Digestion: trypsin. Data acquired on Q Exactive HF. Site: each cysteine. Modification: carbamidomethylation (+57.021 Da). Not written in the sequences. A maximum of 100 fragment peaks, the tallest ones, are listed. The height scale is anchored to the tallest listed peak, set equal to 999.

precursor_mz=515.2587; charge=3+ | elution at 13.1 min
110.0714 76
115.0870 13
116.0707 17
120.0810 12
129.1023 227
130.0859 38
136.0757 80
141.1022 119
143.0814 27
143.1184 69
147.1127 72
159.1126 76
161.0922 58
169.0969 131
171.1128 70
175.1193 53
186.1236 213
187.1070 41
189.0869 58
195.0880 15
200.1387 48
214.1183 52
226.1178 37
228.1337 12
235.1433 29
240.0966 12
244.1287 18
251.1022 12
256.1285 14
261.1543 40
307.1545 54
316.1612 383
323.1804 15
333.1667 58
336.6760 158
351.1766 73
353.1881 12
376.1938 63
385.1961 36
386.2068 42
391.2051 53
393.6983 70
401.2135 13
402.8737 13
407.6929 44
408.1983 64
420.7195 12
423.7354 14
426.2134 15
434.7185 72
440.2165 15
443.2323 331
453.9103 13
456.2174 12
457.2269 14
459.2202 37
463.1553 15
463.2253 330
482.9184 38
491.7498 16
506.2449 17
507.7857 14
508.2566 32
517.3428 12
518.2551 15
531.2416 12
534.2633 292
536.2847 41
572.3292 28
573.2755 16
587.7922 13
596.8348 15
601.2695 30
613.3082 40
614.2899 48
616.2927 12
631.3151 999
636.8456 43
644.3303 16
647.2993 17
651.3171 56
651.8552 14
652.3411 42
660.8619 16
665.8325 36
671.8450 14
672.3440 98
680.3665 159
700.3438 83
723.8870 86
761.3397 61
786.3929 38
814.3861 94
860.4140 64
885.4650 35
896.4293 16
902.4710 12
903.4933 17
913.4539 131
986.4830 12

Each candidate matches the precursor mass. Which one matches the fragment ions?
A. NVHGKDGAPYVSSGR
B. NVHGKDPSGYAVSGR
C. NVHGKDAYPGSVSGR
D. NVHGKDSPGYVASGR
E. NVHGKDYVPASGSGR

Best fit: E

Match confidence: almost certain
Matched peaks:
y1: 175.1193
y4: 376.1938
y5: 463.2253
y6: 534.2633
y7: 631.3151
y7²⁺: 316.1612
y13²⁺: 665.8325
b2: 214.1183
b3: 351.1766
b4: 408.1983
b5: 536.2847
b6: 651.3171
b7: 814.3861
b7²⁺: 407.6929
b8: 913.4539
b8²⁺: 457.2269
b12²⁺: 613.3082
y7-NH3: 614.2899
y7-H2O²⁺: 307.1545
b3-H2O: 333.1667
b8-NH3: 896.4293
a2: 186.1236
a3: 323.1804
a7: 786.3929
internal-PA-CO: 141.1022
internal-PA: 169.0969
internal-HG: 195.0880
internal-KD: 244.1287
internal-PAS: 256.1285
immonium H: 110.0714
immonium Y: 136.0757